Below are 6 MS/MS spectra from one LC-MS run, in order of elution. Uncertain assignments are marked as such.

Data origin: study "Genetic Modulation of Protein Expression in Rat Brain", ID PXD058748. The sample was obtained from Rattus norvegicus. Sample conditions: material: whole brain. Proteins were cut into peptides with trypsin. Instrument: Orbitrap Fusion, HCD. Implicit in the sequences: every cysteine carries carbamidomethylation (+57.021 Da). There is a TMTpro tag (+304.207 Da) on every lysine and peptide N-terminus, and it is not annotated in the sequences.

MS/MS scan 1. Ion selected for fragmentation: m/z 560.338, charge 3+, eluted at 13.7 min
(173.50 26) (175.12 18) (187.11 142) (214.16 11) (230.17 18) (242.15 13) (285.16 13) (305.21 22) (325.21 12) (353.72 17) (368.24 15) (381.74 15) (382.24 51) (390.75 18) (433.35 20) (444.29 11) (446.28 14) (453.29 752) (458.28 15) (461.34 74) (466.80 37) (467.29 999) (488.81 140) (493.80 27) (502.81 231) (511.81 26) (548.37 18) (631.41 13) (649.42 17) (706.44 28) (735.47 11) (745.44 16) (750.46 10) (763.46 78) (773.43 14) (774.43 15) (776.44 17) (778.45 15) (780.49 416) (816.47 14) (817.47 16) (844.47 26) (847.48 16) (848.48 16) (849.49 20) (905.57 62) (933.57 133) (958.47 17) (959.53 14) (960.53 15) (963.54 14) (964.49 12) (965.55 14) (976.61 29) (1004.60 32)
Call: no reliable match

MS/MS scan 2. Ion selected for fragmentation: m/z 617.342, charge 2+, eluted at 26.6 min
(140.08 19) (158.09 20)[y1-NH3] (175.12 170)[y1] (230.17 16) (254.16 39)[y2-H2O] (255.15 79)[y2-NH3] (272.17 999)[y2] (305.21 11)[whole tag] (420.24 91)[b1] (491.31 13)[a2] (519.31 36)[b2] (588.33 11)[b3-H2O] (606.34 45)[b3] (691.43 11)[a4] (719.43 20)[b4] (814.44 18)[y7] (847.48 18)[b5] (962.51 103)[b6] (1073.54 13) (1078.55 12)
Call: DVSLQDPR
P(correct): 95%
Bonds covered: 7 of 7 | Protein's organism: Rattus norvegicus

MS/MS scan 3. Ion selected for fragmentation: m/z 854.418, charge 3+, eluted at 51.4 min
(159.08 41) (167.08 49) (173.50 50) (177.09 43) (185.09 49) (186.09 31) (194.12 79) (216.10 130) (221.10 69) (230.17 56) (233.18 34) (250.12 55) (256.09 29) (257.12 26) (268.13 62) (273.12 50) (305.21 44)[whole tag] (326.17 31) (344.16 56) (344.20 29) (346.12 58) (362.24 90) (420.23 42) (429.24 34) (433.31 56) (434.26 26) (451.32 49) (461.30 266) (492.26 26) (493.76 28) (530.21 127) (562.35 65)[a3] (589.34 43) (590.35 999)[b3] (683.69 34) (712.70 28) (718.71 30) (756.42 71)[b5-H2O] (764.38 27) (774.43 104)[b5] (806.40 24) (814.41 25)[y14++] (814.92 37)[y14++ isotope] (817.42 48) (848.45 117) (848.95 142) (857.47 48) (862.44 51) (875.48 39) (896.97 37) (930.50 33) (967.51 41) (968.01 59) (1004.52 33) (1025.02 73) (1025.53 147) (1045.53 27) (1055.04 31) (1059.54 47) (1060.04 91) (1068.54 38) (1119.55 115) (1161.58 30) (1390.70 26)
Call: TPSPSCM[Oxidation]GVSGVWGCRPHLR
P(correct): 35%
Runners-up: other - 65%

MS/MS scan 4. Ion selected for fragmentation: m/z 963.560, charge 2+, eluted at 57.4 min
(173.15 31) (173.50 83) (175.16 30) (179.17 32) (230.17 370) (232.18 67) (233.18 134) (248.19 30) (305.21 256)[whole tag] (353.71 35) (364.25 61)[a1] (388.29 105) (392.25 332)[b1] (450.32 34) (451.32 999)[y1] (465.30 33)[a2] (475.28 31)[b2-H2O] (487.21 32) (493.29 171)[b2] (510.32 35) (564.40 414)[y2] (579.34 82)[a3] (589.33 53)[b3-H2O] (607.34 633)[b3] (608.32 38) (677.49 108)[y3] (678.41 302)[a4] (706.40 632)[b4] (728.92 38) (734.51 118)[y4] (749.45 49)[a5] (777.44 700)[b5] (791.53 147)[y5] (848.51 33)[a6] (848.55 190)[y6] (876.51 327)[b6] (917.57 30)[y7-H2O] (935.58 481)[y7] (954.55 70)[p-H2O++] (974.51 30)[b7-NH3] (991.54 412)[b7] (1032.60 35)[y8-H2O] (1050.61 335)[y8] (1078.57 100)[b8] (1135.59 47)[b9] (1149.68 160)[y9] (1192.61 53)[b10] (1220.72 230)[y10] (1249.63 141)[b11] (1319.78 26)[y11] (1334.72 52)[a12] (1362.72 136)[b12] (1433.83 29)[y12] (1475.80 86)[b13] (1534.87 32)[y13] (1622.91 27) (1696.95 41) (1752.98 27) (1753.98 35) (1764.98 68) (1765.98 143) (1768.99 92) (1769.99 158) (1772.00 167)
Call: STNVAVDSGGGLLK
P(correct): 90%
Bonds covered: 13 of 13

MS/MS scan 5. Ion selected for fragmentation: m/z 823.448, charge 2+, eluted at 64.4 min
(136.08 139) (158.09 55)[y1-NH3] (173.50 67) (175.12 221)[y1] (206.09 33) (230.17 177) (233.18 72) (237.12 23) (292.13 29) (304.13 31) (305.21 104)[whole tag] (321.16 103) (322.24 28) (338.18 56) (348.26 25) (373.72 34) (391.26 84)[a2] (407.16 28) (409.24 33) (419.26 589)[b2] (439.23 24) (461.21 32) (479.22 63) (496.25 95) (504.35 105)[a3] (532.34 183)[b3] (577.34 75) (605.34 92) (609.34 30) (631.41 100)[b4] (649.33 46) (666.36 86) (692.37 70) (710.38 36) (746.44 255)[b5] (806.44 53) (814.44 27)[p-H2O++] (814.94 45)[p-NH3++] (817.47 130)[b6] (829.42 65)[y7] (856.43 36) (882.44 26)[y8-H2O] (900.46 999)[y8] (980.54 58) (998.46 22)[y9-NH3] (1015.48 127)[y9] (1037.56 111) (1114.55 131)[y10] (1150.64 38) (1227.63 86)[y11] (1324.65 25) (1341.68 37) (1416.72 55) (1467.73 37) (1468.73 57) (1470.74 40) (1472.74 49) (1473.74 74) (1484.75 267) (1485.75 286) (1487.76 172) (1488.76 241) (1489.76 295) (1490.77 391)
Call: GGLVDAHAHAHTR
P(correct): 40%
Runners-up: GLGVDAHAHAHTR - 35%; other - 25%

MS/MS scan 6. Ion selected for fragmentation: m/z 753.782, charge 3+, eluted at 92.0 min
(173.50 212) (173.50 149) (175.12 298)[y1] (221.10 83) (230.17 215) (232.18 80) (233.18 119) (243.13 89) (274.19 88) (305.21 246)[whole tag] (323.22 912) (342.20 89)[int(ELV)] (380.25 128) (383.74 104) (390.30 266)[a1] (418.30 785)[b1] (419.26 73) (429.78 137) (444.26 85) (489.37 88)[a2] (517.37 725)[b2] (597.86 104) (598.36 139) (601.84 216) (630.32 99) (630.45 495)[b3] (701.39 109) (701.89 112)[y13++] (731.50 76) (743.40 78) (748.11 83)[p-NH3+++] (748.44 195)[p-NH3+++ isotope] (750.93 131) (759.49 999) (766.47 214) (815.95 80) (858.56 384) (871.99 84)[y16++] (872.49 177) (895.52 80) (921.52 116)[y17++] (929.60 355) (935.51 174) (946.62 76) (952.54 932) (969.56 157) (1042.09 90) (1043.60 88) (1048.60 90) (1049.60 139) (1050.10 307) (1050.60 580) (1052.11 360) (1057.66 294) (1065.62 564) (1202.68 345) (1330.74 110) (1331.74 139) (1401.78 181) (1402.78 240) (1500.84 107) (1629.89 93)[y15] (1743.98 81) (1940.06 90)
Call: IVLRATDGELVSNTVVLR
P(correct): 25%
Runners-up: other - 75%